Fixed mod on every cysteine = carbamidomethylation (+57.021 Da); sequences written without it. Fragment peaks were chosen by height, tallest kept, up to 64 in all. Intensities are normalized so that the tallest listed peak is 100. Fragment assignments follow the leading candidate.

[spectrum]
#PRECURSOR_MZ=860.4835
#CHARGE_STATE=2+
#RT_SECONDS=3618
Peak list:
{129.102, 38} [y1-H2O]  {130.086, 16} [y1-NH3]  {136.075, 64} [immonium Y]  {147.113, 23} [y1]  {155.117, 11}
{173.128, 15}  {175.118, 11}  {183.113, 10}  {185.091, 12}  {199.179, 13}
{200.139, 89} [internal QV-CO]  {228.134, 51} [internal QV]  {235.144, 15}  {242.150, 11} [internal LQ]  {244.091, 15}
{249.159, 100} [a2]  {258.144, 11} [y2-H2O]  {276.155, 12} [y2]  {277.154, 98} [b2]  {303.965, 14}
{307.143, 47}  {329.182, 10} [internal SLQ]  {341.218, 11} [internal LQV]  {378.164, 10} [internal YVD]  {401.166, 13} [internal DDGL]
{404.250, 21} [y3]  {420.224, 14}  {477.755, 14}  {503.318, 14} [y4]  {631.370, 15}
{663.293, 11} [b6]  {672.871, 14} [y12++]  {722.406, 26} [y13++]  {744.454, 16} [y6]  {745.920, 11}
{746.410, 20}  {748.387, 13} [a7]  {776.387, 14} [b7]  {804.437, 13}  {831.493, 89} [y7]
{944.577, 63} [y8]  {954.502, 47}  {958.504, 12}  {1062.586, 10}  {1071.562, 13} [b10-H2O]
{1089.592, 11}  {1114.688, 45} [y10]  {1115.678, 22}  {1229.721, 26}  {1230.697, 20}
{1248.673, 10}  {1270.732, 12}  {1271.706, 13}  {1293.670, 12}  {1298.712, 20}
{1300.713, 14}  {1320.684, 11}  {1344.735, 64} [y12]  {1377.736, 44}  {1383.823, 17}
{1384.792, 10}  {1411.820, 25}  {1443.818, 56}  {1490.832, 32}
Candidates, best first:
- IYVDDGLISLQVKEK [0.99]
Chemical formula: C78H130N18O25; Precursor error: +4.1 ppm; Cleavages seen: 11 of 14; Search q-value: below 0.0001; From protein: Pyruvate kinase PKM (Pkm, P52480); Taxon: Mus musculus; Order not shown by the fragments: I1-Y2, L10-Q11

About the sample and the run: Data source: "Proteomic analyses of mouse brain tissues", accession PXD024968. Derived from Mus musculus. Proteins were proteolysed with trypsin. Recorded with HCD fragmentation (instrument: Q Exactive HF).